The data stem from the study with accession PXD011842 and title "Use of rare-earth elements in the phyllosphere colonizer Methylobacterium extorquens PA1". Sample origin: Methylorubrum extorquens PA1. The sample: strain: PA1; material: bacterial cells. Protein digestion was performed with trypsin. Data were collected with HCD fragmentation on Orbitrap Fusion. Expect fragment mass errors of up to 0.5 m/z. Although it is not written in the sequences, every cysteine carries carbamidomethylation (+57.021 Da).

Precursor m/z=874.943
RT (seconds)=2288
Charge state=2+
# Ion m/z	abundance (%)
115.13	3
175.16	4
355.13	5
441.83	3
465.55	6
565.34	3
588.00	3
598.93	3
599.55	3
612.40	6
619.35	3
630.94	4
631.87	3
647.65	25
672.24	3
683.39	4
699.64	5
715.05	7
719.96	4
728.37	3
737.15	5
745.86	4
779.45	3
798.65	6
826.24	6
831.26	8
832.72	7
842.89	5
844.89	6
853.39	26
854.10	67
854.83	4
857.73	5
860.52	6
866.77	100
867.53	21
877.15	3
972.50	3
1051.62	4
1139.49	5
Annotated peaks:
- y1, 175.16
- b5, 612.40
- y12++, 647.65
- b6, 699.64
Candidate: (carb)-VVVDRSPSSSSTTVER
Match confidence: very weak, 35%
Alternatives: none
Observed mass: 1747.871 Da